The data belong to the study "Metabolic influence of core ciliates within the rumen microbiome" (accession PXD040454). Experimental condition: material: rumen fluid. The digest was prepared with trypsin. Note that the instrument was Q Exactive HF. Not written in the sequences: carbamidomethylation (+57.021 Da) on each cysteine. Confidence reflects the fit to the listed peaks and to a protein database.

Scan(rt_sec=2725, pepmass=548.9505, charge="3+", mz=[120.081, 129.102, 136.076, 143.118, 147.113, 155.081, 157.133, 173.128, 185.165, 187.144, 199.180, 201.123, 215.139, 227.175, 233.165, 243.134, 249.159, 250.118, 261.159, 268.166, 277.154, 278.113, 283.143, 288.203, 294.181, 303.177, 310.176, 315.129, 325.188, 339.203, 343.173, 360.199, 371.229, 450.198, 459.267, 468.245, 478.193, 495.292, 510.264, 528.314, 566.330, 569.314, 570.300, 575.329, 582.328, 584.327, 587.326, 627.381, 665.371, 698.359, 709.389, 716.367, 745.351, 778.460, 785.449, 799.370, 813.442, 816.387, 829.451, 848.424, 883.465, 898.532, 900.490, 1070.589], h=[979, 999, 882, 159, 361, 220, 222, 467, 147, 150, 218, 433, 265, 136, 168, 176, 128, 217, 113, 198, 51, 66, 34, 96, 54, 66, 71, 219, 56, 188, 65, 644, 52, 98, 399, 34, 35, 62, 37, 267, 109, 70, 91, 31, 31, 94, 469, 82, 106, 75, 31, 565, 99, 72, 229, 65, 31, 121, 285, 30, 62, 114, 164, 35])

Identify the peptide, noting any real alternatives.
AENYPGLALEQVGQR (99%)

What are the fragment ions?
- 136.08: Y immonium
- 268.17: internal-PGL
- 303.18: y2
- 315.13: b3
- 339.20: internal-PGLA
- 343.17: y3-NH3
- 360.20: y3
- 450.20: a4
- 459.27: y4
- 478.19: b4
- 570.30: y5-NH3
- 584.33: y11^2
- 587.33: y5
- 698.36: y6-H2O
- 716.37: y6
- 745.35: b7
- 816.39: b8
- 829.45: y7
- 883.47: y8-NH3
- 900.49: y8
- 1070.59: y10